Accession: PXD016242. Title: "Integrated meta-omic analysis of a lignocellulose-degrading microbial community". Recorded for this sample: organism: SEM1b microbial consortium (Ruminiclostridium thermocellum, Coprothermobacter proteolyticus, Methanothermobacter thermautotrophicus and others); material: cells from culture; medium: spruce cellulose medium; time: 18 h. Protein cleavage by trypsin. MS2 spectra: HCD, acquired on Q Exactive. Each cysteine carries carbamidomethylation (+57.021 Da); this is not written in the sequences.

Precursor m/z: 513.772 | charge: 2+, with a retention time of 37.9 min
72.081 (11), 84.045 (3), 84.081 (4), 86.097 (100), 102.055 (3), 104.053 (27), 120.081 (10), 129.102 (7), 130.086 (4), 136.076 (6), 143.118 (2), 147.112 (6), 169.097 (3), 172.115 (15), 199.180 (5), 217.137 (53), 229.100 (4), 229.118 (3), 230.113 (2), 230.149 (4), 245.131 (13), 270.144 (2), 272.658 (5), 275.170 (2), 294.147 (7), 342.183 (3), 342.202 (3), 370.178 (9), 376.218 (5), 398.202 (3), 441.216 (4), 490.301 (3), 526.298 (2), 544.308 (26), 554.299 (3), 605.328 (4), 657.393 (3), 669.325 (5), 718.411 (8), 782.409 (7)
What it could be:
1. MLLDLFM[Oxidation]K | 99%
PTMs: oxidation on M7 | Elemental formula: C47H79N9O12S2 | Bond coverage: 6 of 7 | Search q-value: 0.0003 | Protein: Type IV pilus assembly protein PilM (Cthe_0656, A3DD62) | Protein's organism: Acetivibrio thermocellus | Precursor neutral mass: 1025.529 Da | Order not shown by the fragments: M1-L2
Assignments:
imm. K-NH3: 84.081
imm. L/I: 86.097
imm. M: 104.053
imm. F: 120.081
y1-H2O: 129.102
y1-NH3: 130.086
y1: 147.112
a2: 217.137
internal LD: 229.118
y2-CH4SO: 230.149
b2: 245.131
y2: 294.147
internal LLD: 342.202
y3: 441.216
y4-CH4SO: 490.301
y4: 554.299
y5-CH4SO: 605.328
y5: 669.325
y6-CH4SO: 718.411
y6: 782.409